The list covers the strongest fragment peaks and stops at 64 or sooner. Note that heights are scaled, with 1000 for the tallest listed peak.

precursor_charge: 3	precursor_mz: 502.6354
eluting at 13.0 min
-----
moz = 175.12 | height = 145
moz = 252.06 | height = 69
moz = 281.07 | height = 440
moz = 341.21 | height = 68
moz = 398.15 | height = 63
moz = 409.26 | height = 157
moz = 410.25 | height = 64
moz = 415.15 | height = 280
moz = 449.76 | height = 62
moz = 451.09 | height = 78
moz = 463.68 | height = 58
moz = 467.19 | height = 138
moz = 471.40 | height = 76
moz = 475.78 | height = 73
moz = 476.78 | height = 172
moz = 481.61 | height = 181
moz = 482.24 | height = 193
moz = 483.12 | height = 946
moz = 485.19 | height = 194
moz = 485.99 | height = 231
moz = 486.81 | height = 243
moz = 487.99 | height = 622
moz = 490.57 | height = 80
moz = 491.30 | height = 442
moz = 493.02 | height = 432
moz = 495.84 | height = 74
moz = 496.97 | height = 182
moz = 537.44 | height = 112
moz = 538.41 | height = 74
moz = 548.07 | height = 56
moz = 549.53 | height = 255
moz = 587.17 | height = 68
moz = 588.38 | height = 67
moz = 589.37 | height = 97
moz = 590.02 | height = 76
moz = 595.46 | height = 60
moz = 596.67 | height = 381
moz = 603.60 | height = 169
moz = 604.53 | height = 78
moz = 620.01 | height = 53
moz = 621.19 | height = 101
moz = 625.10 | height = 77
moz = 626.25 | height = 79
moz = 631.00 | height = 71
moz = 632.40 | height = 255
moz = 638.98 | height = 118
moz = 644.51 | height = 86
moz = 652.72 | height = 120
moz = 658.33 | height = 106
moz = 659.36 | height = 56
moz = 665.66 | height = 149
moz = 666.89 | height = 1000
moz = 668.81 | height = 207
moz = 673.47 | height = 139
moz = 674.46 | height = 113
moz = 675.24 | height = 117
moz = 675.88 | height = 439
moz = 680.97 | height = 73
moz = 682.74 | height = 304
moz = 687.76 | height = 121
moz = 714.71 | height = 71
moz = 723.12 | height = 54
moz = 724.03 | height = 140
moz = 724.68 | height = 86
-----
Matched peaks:
675.88,y11 2+
483.12,b8 2+
548.07,b9 2+ +E
496.97,p-H2O 3+
Candidate: (carb)-LLQKIRGLEQHK
ID confidence: leaning

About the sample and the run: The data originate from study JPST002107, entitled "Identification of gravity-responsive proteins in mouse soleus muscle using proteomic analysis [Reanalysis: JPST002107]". Sample source (organism): Mus musculus. Experimental condition: strain: C57BL/6J; material: soleus muscle; treatment: hindlimb unloading. The proteins had been digested by trypsin. Instrument | LTQ Orbitrap Elite. Fragments were measured at unit resolution, so match them within 0.5 m/z.